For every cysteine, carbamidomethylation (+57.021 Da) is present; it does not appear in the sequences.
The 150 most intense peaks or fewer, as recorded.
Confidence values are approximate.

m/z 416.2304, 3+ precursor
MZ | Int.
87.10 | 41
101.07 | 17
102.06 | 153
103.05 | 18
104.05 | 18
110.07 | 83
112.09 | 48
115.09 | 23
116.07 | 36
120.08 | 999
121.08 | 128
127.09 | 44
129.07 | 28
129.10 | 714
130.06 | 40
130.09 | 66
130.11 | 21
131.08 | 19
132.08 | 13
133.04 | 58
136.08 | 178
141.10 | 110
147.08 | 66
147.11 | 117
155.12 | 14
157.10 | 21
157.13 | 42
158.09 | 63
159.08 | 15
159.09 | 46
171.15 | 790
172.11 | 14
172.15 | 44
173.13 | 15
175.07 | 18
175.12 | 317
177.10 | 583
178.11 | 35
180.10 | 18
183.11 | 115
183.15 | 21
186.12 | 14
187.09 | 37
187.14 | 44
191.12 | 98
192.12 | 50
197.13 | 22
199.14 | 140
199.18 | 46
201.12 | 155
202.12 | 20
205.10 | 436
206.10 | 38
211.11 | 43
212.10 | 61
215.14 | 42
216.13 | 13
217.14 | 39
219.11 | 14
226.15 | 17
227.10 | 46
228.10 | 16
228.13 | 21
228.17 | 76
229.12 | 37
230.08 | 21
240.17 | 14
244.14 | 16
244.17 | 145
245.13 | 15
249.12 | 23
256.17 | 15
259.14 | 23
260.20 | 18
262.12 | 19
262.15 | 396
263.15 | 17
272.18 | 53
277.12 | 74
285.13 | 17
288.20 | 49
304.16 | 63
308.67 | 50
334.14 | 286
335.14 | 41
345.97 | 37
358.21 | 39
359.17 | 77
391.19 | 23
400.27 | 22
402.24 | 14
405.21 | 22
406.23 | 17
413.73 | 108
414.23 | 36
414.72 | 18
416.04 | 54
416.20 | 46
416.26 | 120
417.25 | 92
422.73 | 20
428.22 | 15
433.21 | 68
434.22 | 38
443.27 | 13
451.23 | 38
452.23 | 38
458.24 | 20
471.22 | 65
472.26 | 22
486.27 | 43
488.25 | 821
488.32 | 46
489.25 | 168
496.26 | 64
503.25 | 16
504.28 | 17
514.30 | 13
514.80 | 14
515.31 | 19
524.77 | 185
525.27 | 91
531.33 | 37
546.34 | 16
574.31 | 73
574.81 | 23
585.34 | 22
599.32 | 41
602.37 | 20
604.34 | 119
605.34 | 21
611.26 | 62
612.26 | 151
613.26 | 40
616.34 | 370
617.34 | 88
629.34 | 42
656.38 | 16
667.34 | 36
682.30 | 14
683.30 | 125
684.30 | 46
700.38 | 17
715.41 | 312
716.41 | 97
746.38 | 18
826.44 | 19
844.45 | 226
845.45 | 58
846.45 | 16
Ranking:
- VVGFEVKPESR (0.99)
PTMs: none
Calculated mass: 1245.6717 Da
Source protein: Transmembrane 9 superfamily member (DPMN_057215, A0A9D4CU10)
Species: Dreissena polymorpha
Measured neutral mass: 1245.669 Da
Stretches of unproven order: none
Ions assigned: imm F (120.08), y4 (488.25), a2 (171.15), internal VG-CO (129.10), internal GF-CO (177.10), internal GF (205.10), y2 (262.15), y5 (616.34), y1 (175.12), y6 (715.41), internal GFE (334.14), y7 (844.45), y9++ (524.77), y4 isotope (489.25), internal EV-CO (201.12), imm E (102.06), b2 (199.14), imm F isotope (121.08), y7-H2O++ (413.73), y6 isotope (716.41), y9++ isotope (525.27), y5 isotope (617.34), a3 (228.17), internal FE (277.12), y10++ (574.31), internal VGFE (433.21), y4-NH3 (471.22), y1-NH3 (158.09), internal VGF (304.16), y7 isotope (845.45), y5++ (308.67), imm R-NH3 (112.09), internal PE (227.10), a2 isotope (172.15), internal EV-H2O (211.11), y5-NH3 (599.32), internal GFE isotope (335.14), y6++ (358.21), internal GF isotope (206.10), internal VGFE isotope (434.22), internal EV (229.12), y7-H2O++ isotope (414.23), internal GF-CO isotope (178.11), y3 (391.19), y10++ isotope (574.81), internal FE-CO (249.12), internal VG-CO isotope (130.11), internal VG (157.10), y7++ (422.73), y7-H2O (826.44), y7-H2O++ 2nd isotope (414.72), y2 isotope (263.15), internal KP (226.15), y2-H2O (244.14), y7 2nd isotope (846.45), b3 (256.17), y2-NH3 (245.13)

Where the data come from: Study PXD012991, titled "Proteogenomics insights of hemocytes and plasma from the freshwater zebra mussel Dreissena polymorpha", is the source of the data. The sample derives from Dreissena polymorpha. The enzyme used for digestion was trypsin. Tandem mass spectra were obtained on Q Exactive.